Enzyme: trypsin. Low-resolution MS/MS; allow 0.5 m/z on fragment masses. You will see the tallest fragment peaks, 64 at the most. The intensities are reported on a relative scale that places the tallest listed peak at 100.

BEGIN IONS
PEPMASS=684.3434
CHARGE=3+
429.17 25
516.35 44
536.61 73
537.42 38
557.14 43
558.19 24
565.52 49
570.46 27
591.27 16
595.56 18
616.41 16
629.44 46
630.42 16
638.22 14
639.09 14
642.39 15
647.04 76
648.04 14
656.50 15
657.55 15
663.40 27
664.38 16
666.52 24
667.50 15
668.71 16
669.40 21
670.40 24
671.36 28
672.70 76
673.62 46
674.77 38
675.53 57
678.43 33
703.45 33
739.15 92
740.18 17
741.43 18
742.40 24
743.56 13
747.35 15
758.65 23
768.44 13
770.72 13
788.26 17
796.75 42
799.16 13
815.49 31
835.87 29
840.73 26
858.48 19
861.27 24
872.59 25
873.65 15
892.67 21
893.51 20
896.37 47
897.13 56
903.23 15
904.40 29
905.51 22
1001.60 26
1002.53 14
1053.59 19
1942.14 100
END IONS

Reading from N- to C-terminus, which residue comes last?
Arginine, written R.

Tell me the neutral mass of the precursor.
Evaluating 3 × (m/z − 1.00728) gives 2050.008 Da.

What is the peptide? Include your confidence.
1. QMAEDLAYKENEIEVLR, firm, 99%

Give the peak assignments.
516.35,y4
565.52,y9^2+
629.44,y5
630.42,y5 isotope
647.04,y10^2+
670.40,b6-18
671.36,b6-17
678.43,prec-18^3+
739.15,y12^2+
741.43,b7-18 or y6-17
742.40,b7-17
743.56,b7-17 isotope
758.65,y6
768.44,b13^2+
796.75,y13^2+
861.27,y14^2+
872.59,y7
873.65,y7 isotope
896.37,y15^2+
904.40,b8-18
1001.60,y8
1002.53,y8 isotope

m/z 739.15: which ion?
The ion y12^2+ gives the peak at m/z 739.15; it corresponds to the last 12 residues (LAYKENEIEVLR), charge 2+.

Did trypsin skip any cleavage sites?
The sequence shows 1: after K9.

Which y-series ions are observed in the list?
y4, y5, y6, y7, y8, y9, y10, y12, y13, y14 and y15.

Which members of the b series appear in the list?
b13.